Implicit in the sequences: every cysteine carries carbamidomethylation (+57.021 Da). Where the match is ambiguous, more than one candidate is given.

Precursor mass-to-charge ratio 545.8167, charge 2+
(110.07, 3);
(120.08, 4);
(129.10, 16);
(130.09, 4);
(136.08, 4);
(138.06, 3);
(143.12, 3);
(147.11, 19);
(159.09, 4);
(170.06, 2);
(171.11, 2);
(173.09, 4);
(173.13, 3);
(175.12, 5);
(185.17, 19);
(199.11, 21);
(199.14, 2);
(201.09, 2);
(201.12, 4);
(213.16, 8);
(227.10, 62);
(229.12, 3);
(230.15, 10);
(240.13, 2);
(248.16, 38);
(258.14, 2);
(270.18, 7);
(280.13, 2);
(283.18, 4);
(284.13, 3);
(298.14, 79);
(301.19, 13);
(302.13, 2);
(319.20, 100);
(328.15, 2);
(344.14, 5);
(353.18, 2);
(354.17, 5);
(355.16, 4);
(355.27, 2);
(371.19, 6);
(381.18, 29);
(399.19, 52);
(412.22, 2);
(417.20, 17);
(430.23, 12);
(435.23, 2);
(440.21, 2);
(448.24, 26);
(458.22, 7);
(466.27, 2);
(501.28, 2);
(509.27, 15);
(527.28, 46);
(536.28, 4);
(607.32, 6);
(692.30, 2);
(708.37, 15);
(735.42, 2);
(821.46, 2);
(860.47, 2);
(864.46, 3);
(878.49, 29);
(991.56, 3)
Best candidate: VLGLTATPYR
Confidence: strong, 90%
Modified residues: none | Molecular formula: C50H83N13O14 | Calculated monoisotopic mass: 1089.6182 Da | Matched intensity: 14% | Backbone bonds with an ion: 8 of 9 | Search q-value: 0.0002 | Protein match: Helicase-related protein (VC_1636, Q9KRK4) | Protein positions: 208-217 | Protein's organism: Vibrio cholerae | Precursor neutral mass: 1089.619 Da | Order taken from the database: P8-Y9
Matched peaks: 878.49 y8, 185.17 a2, 708.37 y6, 213.16 b2, 270.18 b3, 607.32 y5, 175.12 y1, 536.28 y4, 136.08 immonium Y, 991.56 y9, 435.23 y3, 821.46 y7, 860.47 y8-H2O

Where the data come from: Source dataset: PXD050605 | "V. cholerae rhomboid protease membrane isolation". The sample was prepared from Vibrio cholerae O1 biovar El Tor str. N16961. Sample details: strain: N16961; material: membrane fraction; fraction: gel band 10. The proteins were cleaved with trypsin. Instrument | Orbitrap Fusion Lumos.